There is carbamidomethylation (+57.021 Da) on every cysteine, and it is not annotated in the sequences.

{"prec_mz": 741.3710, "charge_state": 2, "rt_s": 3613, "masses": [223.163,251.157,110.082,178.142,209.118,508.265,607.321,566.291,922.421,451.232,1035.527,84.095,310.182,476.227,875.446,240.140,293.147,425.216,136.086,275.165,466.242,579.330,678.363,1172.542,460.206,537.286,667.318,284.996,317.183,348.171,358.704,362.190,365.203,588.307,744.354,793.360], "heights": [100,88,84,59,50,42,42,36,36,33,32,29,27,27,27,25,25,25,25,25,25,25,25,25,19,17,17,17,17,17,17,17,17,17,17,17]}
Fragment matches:
310.18  y2 +YK
425.22  y3 +D
667.32  y5 +LE
875.45  y7 +HA
251.16  b2 +HI
508.27  b4 +EQ
607.32  b5 +V
744.35  b6 +H
1172.54  b10
293.15  y2-NH3
362.19  b3-H2O
223.16  a2
579.33  a5
365.20  QVH internal
Candidates:
* HIEQVHALEDYK (very high)
Modifications: none
Mass error: -2.4 ppm
Matched intensity: 43%
Species: Helicobacter pylori
Neutral mass: 1480.727 Da

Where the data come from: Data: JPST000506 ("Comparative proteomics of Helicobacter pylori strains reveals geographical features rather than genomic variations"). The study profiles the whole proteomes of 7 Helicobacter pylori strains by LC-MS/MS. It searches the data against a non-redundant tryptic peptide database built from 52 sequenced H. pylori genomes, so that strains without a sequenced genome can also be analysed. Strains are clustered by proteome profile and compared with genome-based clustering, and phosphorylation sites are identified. Conditions of this sample: organism: Helicobacter pylori. Proteins were cut into peptides with trypsin.